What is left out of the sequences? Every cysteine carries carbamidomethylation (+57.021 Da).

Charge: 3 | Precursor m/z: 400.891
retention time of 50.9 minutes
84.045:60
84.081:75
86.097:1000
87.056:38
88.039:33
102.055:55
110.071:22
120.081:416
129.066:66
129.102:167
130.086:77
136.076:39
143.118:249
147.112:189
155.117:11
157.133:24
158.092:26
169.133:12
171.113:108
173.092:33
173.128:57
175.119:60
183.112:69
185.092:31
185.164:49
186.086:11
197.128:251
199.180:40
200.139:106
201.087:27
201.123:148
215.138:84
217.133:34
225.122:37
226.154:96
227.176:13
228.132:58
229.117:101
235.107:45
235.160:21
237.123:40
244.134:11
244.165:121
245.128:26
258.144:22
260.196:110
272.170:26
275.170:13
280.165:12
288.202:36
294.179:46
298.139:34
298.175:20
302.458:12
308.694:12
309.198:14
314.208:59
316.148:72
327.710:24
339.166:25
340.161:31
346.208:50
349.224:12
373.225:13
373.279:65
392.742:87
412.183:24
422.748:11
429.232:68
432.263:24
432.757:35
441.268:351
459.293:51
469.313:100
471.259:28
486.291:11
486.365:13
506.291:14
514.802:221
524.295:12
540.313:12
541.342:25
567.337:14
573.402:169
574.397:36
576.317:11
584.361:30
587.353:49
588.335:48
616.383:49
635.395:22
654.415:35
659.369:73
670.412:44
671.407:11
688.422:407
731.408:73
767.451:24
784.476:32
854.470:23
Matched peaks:
y1 +K	147.11
y2 +P	244.17
y4 +PK	469.31
y4^2+	235.16
y5 +F	616.38
y5^2+	308.69
y6 +D	731.41
y7^2+ +L	422.75
y1-H2O	129.10
y1-NH3	130.09
y2-H2O	226.15
y8-NH3^2+	471.26
b2-H2O	225.12
b3-H2O	339.17
a1	102.06
a2	215.14
internal FPK	373.23
Imm-E-H2O	84.05
Imm-K-NH3	84.08
Imm-L/I	86.10
Imm-N	87.06
Imm-D	88.04
Imm-F	120.08
Possible identities: {"EINLDFPKPK": "99%"}
Formula: C56H89N13O16; Matched intensity: 39%; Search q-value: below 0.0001; Stretches of unproven order: E1-N3, P7-K8

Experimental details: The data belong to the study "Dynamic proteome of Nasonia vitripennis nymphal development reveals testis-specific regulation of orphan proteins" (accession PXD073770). The sample was sourced from Nasonia vitripennis. Digestion protease: trypsin. The mass spectrometer was Q Exactive HF.